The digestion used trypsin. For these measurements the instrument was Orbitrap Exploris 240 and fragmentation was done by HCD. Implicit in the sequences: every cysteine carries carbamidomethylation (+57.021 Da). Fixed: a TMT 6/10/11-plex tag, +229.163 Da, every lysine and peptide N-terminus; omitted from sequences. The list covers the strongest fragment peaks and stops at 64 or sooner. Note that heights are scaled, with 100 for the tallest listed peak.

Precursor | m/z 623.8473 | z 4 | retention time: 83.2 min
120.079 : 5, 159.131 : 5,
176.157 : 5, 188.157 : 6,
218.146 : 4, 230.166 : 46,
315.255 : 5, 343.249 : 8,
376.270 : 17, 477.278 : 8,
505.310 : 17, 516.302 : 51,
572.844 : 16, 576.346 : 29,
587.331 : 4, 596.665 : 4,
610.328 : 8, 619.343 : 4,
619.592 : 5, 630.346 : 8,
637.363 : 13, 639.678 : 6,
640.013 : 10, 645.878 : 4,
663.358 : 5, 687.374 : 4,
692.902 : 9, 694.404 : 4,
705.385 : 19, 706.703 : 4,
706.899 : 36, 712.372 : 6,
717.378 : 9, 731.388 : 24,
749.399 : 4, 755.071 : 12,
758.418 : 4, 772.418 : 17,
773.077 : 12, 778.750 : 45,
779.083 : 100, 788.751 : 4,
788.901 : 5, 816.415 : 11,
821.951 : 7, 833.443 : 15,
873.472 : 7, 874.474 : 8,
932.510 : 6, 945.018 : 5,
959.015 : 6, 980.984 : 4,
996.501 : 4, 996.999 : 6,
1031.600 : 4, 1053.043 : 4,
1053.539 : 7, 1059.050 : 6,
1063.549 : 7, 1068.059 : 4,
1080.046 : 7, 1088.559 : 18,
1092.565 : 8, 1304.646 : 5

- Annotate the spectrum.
  376.270 (y1 +K); 505.310 (y2 +E); 576.346 (y3 +A); 705.385 (y4 +E); 833.443 (y5 +Q); 932.510 (y6 +V); 1063.549 (y7 +M); 610.328 (y8^2+ +R); 731.388 (y10^2+ +IE); 788.901 (y11^2+ +D); 717.378 (y14^3+ +SKE); 343.249 (b1 +L); 1031.600 (b5); 516.302 (b5^2+); 572.844 (b6^2+ +I); 637.363 (b7^2+ +E); 477.278 (b8^3+ +R); 596.665 (b11^3+ +MVQ); 959.015 (b12^2+ +E); 639.678 (b12^3+); 663.358 (b13^3+ +A); 1059.050 (b14^2+ +E); 687.374 (y4-18); 816.415 (y5-17); 706.899 (b8-17^2+); 772.418 (b9-17^2+); 821.951 (b10-17^2+); 315.255 (a1); 619.343 (precursor-18^4+); 619.592 (precursor-17^4+); 230.166 (cleaved tag); 640.013 (b12^3+ isotope)

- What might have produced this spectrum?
  #1 LSKEDIERMVQEAEK: almost certain

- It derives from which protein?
  Heat shock cognate 71 kDa protein (Hspa8, P63017), residues 510 to 524.

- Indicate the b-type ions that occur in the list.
  b1, b5, b6, b7, b8, b11, b12, b13 and b14.

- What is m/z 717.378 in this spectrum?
  That peak, m/z 717.378, is y14^3+: the last 14 residues (SKEDIERMVQEAEK), charge 3+.

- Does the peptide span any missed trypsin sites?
  The enzyme failed to cut after K3 and R8, giving a count of 2.